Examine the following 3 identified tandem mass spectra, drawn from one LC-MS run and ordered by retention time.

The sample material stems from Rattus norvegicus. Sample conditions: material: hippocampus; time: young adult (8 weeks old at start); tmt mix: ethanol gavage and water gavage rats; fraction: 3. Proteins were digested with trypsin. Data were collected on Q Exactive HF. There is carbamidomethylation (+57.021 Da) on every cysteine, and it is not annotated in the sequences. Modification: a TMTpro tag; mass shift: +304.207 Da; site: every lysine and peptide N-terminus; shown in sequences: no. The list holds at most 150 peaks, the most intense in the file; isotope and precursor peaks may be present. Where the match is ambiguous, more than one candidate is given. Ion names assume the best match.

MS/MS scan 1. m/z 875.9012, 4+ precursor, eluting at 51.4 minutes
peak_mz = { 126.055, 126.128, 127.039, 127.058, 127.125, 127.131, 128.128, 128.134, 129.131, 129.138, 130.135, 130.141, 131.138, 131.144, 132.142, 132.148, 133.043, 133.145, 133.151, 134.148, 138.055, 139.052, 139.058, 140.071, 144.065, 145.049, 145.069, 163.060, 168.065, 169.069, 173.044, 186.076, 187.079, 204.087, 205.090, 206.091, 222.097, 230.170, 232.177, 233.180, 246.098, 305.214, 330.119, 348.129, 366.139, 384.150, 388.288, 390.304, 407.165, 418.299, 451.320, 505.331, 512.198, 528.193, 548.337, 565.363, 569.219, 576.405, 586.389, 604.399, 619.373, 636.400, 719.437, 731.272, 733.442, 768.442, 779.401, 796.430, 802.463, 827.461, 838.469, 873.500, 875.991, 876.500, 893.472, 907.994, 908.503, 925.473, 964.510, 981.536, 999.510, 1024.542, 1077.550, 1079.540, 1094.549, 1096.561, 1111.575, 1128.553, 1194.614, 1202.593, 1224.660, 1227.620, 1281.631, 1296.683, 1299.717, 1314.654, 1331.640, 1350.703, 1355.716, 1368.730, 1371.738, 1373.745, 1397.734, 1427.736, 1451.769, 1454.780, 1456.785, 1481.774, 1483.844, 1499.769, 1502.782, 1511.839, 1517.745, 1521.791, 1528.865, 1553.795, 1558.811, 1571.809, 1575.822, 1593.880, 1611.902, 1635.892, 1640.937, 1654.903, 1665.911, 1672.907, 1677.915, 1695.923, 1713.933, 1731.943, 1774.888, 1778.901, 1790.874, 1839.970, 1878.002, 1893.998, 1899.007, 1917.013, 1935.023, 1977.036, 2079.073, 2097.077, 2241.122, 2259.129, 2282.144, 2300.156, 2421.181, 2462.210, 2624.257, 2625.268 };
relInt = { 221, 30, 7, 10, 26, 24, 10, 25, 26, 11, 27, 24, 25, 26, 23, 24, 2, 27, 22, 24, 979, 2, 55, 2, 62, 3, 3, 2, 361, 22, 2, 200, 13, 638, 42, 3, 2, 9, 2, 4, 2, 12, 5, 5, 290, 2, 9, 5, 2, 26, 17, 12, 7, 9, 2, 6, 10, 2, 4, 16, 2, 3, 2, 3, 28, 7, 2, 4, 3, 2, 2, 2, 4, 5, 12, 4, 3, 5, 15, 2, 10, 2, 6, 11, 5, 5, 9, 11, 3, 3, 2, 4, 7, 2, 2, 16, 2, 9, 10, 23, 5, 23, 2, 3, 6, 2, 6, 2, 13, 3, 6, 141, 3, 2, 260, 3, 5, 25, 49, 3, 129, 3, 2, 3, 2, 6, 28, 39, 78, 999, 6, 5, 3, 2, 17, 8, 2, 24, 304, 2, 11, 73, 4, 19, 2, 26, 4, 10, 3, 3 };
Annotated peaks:
Y1	1731.943
oxonium HexNAc fragment	138.055
oxonium HexNAc	204.087
oxonium HexNAc-2H2O	168.065
Y2	1935.023
oxonium HexHexNAc	366.139
Y0	1528.865
oxonium HexNAc-H2O	186.076
Y3	2097.077
oxonium HexNAc fragment	144.065
oxonium HexNAc fragment M+1	139.058
oxonium HexNAc M+1	205.090
reporter	126.128
b_4	733.442
reporter	133.145
reporter	130.135
b_1	418.299
reporter	129.131
reporter	131.144
reporter	127.125
reporter	128.134
reporter	131.138
reporter	132.148
reporter	127.131
reporter	134.148
reporter	130.141
reporter	132.142
oxonium HexNAc-2H2O M+1	169.069
reporter	133.151
Y4	2259.129
Y1+Fuc	1878.002
y_1	451.320
b_3	604.399
b_6	964.510
oxonium HexNAc-H2O M+1	187.079
b_2	505.331
b_5	893.472
tag ion	305.214
reporter	129.138
reporter	128.128
oxonium HexNAc fragment M+1	145.069
oxonium HexNAc M+2	206.091
imm(C(cam))	133.043
Proposed sequence: LSVECAN[Glycan:HexNAc5Hex5Fuc1]K
Match probability: 90%
Error: -0.2 ppm

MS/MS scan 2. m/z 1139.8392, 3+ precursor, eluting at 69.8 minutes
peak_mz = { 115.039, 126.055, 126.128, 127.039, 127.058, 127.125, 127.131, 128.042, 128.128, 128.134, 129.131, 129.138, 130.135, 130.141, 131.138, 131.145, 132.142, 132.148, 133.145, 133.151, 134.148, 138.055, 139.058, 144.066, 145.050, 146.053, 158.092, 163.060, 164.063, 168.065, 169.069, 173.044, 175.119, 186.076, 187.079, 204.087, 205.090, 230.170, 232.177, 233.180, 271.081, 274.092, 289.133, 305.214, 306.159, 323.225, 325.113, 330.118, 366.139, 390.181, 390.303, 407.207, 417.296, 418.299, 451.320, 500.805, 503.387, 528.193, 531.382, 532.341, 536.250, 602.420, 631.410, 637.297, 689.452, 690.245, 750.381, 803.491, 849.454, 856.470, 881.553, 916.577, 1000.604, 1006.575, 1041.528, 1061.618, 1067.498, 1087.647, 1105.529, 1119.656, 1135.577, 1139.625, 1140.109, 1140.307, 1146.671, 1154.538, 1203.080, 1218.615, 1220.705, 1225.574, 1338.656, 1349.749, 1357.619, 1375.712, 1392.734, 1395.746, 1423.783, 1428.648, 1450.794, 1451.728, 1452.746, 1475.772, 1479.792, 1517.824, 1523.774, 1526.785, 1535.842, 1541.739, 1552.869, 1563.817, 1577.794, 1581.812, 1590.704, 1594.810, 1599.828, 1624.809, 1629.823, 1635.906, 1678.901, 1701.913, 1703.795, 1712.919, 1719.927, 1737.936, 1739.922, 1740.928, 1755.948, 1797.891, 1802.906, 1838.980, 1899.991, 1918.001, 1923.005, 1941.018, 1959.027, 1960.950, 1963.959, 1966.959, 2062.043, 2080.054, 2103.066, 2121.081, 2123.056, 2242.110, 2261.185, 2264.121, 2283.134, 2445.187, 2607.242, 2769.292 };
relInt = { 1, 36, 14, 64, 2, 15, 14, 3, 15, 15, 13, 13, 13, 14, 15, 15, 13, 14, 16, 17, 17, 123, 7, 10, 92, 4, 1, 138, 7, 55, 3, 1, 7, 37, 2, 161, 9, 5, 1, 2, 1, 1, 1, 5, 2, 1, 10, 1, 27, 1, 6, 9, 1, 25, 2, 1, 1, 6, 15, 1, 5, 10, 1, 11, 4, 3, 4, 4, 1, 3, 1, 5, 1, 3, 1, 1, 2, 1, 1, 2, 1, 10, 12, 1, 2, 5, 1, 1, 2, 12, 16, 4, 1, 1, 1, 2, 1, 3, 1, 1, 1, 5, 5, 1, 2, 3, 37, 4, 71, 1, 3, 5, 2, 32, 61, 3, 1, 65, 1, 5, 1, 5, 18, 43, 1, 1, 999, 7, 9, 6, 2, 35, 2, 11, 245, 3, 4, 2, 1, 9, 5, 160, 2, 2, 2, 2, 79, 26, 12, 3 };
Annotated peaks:
Y1	1755.948
Y2	1959.027
oxonium HexNAc	204.087
Y3	2121.081
oxonium HexNAc fragment	138.055
Y4	2283.134
Y0	1552.869
oxonium HexNAc-2H2O	168.065
oxonium HexNAc-H2O	186.076
oxonium HexHexNAc	366.139
Y5	2445.187
b_1	418.299
reporter	134.148
reporter	133.151
reporter	133.145
b_2	531.382
reporter	127.125
reporter	128.128
reporter	131.145
reporter	131.138
reporter	128.134
reporter	132.148
reporter	127.131
reporter	126.128
reporter	130.141
reporter	132.142
reporter	129.138
reporter	129.131
reporter	130.135
y_5	637.297
oxonium HexNAc M+1	205.090
oxonium HexNAc fragment M+1	139.058
tag ion	305.214
oxonium HexNAc-2H2O M+1	169.069
oxonium HexNAc-H2O M+1	187.079
Proposed sequence: LIASN[Glycan:HexNAc2Hex9]ITETMR
Match probability: 90%
Error: +0.0 ppm

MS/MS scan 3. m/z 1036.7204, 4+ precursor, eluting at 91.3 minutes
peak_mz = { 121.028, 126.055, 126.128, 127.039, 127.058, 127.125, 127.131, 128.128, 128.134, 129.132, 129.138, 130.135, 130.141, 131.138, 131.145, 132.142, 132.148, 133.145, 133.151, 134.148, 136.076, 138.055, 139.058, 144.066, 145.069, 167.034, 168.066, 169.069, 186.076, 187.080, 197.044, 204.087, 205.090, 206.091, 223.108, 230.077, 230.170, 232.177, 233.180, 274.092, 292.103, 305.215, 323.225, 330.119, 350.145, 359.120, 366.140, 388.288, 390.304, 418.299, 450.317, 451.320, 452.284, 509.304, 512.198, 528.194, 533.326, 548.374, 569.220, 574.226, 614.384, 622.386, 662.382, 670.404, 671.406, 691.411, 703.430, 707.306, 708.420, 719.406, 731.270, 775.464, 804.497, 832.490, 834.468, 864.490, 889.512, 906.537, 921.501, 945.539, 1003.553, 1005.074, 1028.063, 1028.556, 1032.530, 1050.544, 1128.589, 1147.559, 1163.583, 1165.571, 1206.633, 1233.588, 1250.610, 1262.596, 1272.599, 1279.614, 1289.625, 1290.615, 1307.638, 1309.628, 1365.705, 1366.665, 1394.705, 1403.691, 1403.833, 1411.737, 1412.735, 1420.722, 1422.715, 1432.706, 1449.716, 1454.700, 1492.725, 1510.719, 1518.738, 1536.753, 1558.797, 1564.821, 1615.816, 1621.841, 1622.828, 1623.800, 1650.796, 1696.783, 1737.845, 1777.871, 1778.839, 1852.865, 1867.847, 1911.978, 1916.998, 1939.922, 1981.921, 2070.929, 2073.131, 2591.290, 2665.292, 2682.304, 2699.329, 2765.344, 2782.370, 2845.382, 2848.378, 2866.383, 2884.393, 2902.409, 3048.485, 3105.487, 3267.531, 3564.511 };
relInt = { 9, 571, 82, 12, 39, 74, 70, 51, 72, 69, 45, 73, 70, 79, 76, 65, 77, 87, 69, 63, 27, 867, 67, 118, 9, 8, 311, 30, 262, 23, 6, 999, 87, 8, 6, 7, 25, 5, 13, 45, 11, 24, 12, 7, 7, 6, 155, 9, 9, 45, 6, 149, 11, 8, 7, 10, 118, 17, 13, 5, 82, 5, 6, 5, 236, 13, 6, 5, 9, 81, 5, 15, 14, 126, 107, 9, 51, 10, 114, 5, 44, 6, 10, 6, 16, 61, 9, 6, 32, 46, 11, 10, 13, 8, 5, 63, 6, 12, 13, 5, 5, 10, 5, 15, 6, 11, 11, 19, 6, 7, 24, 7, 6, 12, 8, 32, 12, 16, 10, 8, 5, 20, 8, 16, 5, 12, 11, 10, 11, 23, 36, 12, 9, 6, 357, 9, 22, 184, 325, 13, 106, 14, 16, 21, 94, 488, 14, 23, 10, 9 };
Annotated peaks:
oxonium HexNAc	204.087
oxonium HexNAc fragment	138.055
Y1	2902.409
Y0	2699.329
oxonium HexNAc-2H2O	168.066
oxonium HexNAc-H2O	186.076
y_3	671.406
oxonium HexHexNAc	366.140
y_1	451.320
b_4	832.490
b_2	533.326
oxonium HexNAc fragment	144.066
y_5	921.501
y_4	834.468
reporter	133.145
oxonium HexNAc M+1	205.090
reporter	126.128
y_2	614.384
b_3	719.406
reporter	131.138
reporter	132.148
reporter	131.145
reporter	127.125
reporter	130.135
reporter	128.134
reporter	127.131
reporter	130.141
reporter	133.151
reporter	129.132
oxonium HexNAc fragment M+1	139.058
reporter	132.142
y_8	1279.614
reporter	134.148
y_6	1050.544
reporter	128.128
b_5	889.512
y_7	1165.571
b_1	418.299
reporter	129.138
b_6	1003.553
y_11	1536.753
b_7	1163.583
oxonium HexNAc-2H2O M+1	169.069
imm(Y)	136.076
tag ion	305.215
y_10	1449.716
oxonium HexNAc-H2O M+1	187.080
Y2	3105.487
b_10	1420.722
y_12	1696.783
y_6-H2O	1032.530
b_10-NH3	1403.691
Y1+Fuc	3048.485
a_4	804.497
b_8	1250.610
b_9	1307.638
a_3	691.411
b_9-NH3	1290.615
b_13	1778.839
y_14	1867.847
oxonium HexNAc fragment M+1	145.069
oxonium HexNAc M+2	206.091
internal ND	230.077
internal NDE	359.120
Proposed sequence: LDWLGNCSGLNDESYGYK, glycosylated (about 1445 Da of glycan, composition uncertain)
Match probability: 90%